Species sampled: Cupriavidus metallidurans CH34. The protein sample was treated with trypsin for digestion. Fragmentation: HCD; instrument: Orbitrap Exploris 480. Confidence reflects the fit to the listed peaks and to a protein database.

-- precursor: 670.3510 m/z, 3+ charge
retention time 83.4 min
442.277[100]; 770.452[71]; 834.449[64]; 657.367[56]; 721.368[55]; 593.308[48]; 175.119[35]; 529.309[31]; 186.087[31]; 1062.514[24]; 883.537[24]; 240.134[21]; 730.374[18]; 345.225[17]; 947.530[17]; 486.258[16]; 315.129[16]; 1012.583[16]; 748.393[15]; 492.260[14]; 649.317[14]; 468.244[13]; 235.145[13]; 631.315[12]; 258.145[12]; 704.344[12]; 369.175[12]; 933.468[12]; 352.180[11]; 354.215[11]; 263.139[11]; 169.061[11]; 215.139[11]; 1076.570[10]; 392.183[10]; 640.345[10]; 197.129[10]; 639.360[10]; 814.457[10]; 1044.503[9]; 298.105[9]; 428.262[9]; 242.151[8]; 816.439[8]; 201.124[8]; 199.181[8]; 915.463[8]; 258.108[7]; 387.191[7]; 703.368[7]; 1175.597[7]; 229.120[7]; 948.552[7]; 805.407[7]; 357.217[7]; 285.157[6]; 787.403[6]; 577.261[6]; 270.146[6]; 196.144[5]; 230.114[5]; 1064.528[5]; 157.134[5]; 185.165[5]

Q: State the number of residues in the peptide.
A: 17 residues in total.

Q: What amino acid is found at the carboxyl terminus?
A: Arginine, R.

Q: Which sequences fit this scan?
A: {"EKEVYVGQEILQTM[Oxidation]GLR": "99%"}

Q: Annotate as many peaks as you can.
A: 175.119 = y(1), 345.225 = y(3), 492.260 = y(4), 593.308 = y(5), 721.368 = y(6), 834.449 = y(7), 947.530 = y(8), 1076.570 = y(9), 258.145 = b(2), 387.191 = b(3), 486.258 = b(4), 649.317 = b(5), 748.393 = b(6), 805.407 = b(7), 933.468 = b(8), 1062.514 = b(9), 1175.597 = b(10), 428.262 = y(4)-CH4SO, 529.309 = y(5)-CH4SO, 657.367 = y(6)-CH4SO, 704.344 = y(6)-NH3, 352.180 = y(6)-H2O^2, 770.452 = y(7)-CH4SO, 816.439 = y(7)-H2O, 883.537 = y(8)-CH4SO, 1012.583 = y(9)-CH4SO, 240.134 = b(2)-H2O, 369.175 = b(3)-H2O, 468.244 = b(4)-H2O, 631.315 = b(5)-H2O, 730.374 = b(6)-H2O, 787.403 = b(7)-H2O, 915.463 = b(8)-H2O, 1044.503 = b(9)-H2O, 186.087 = internal GQ, 201.124 = internal EV-CO, 229.120 = internal EV, 230.114 = internal QT, 235.145 = internal VY-CO, 242.151 = internal LQ, 258.108 = internal QE, 263.139 = internal VY, 285.157 = internal VGQ, 315.129 = internal GQE, 392.183 = internal EVY

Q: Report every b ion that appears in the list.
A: b2, b3, b4, b5, b6, b7, b8, b9 and b10.